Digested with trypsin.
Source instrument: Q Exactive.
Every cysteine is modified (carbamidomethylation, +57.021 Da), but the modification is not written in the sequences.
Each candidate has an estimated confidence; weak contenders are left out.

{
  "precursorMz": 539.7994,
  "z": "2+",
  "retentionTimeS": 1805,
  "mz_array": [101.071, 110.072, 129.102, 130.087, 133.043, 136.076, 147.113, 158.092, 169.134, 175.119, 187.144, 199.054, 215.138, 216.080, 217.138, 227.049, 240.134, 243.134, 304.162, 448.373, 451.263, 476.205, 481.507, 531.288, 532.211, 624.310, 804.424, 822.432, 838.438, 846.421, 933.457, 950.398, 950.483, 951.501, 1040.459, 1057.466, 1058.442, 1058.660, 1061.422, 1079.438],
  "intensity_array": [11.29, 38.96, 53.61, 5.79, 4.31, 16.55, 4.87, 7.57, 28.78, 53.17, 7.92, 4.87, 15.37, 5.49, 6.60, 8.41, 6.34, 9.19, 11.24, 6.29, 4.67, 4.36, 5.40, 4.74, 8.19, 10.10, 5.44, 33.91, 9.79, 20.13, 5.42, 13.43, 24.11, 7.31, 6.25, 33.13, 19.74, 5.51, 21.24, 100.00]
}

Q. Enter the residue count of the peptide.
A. 8 residues long.

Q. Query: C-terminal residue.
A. It is arginine (R).

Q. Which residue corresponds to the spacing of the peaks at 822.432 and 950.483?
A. For a gap of 128.051, the match is glutamine (Q), with residue mass 128.059.

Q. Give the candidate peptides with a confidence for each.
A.
  KQELEYLR, 98%

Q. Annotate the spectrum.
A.
m/z 175.12: y1
m/z 822.43: y6
m/z 950.48: y7
m/z 136.08: imm(Y)
m/z 101.07: imm(Q)
m/z 158.09: y1-NH3
m/z 240.13: b2-NH3
m/z 804.42: y6-H2O
m/z 933.46: y7-NH3
m/z 531.29: parent-NH3^2+
m/z 451.26: y3

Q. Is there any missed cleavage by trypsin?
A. 1, on the C-terminal side of K1.